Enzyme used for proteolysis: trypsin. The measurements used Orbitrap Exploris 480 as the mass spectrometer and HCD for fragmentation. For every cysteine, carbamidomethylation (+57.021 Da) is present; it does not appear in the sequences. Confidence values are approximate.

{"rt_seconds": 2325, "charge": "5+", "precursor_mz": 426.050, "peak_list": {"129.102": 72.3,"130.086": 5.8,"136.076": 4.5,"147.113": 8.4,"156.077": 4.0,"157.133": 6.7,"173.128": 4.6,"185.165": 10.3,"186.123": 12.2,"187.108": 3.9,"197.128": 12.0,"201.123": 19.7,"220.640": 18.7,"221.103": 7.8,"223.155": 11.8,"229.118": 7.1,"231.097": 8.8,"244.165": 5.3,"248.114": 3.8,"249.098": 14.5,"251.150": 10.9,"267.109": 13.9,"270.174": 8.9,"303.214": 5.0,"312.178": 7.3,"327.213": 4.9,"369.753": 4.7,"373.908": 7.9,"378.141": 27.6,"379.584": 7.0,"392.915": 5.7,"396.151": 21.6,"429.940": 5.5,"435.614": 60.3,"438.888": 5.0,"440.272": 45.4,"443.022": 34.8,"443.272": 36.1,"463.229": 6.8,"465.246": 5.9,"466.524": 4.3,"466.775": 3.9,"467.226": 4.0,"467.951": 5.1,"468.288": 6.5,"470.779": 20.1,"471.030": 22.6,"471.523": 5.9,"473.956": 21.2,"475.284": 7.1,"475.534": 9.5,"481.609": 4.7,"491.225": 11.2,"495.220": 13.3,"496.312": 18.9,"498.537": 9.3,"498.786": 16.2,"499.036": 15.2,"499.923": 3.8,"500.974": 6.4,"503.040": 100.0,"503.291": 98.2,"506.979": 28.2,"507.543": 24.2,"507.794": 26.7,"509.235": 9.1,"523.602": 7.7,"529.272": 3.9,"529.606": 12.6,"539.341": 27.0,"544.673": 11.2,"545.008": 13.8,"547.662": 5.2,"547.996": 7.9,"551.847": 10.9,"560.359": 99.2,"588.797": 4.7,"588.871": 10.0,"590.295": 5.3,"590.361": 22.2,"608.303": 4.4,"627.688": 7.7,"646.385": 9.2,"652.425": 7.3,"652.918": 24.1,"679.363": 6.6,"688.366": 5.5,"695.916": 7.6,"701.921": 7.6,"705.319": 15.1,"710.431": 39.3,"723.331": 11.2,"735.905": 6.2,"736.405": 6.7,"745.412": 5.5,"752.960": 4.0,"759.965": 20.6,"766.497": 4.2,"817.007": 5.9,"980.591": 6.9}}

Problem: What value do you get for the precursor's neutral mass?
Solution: The value is 2125.214 Da, the product of (m/z − 1.00728) and 5.

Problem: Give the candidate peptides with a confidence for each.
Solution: VEEHIVDGKPRTLLVHRK, confident, 99%

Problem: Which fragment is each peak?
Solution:
- 129.102: y1-H2O+
- 130.086: y1-NH3+
- 147.113: y1+
- 201.123: a2+
- 220.640: y3++
- 229.118: b2+
- 248.114: b4++
- 270.174: y4++
- 303.214: y2+
- 373.908: y9+++
- 378.141: int(EEH-H2O)
- 396.151: int(EEH)
- 435.614: y11+++
- 440.272: y3+
- 465.246: int(HIVD)
- 467.226: a4+
- 473.956: y12+++
- 495.220: b4+
- 506.979: y13+++
- 509.235: int(EEHI)
- 539.341: y4+
- 544.673: y14+++
- 545.008: y14+++ 13C
- 551.847: y9-NH3++
- 560.359: y9++
- 590.295: b5-H2O+
- 590.361: y15+++
- 608.303: b5+
- 652.425: y5+
- 652.918: y11++
- 701.921: y12-NH3++
- 710.431: y12++
- 759.965: y13++

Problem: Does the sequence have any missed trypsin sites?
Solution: Count: 2. Location: after R11 and R17.

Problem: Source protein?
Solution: RNA-splicing ligase RtcB homolog (LOC113508025, A0A7E5X325), residues 359 to 376.